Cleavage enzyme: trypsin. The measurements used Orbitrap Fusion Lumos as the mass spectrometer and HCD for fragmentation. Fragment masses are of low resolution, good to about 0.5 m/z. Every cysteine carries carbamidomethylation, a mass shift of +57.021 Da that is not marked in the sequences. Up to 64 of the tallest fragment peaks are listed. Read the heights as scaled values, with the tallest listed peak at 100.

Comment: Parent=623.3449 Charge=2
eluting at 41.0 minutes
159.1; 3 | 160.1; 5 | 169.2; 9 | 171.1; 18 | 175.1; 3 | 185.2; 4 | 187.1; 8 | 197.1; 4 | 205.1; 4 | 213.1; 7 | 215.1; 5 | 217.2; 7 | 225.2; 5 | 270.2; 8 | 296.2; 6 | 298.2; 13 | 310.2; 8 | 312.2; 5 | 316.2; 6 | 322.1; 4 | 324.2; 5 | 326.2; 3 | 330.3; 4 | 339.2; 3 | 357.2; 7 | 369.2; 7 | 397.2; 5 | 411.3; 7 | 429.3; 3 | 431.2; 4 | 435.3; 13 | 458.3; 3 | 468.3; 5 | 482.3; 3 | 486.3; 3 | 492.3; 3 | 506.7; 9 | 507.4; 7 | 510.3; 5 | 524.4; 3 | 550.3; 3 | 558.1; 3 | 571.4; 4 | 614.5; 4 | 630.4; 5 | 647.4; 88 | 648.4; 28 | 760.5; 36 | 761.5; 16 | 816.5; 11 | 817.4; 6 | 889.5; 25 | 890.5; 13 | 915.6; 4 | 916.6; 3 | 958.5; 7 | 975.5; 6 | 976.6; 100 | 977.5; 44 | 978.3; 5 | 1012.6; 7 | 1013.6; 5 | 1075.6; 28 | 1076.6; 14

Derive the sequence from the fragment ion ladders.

The precursor ion at m/z 623.3449 carries charge 2+, so its neutral mass is 1244.675 Da.

The y series is read from the C-terminus and starts from water plus a proton (19.018):
y1 175.1: +156.1 = R
y2 322.1: +147.0 = F
y3 435.3: +113.2 = L/I
y4 550.3: +115.0 = D
y5 647.4: +97.1 = P
y6 760.5: +113.1 = L/I
y7 889.5: +129.0 = E
y8 976.6: +87.1 = S
y9 1075.6: +99.0 = V
From the end of the y ladder to the whole peptide (MH+): 170.1 = a gap (could be A + V, or G + L/I, in either order)

The b ladder begins at 1.007 (a proton) and is read from the N-terminus:
b2 171.1: +170.1 = a gap (could be A + V, or G + L/I, in either order)
b3 270.2: +99.1 = V
b4 357.2: +87.0 = S
b5 486.3: +129.1 = E

What the steps support is <gap 170.1>VSELPDLFR; they leave the rest open. L = Leu or Ile.

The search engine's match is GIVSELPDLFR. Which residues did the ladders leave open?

GI weighs 170.106, for the gap of 170.1.
The whole peptide comes to 1244.676 Da, against 1244.675 measured.

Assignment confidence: near certain
Annotation:
171.1 b2
175.1 y1
270.2 b3
322.1 y2
324.2 y5++
339.2 b4-H2O
357.2 b4
435.3 y3
458.3 a5
468.3 b5-H2O
486.3 b5
550.3 y4
571.4 a6
614.5 prec-H2O++
630.4 y5-NH3
647.4 y5
648.4 y5 13C
760.5 y6
761.5 y6 13C
889.5 y7
890.5 y7 13C
958.5 y8-H2O
976.6 y8
977.5 y8 13C
1075.6 y9
1076.6 y9 13C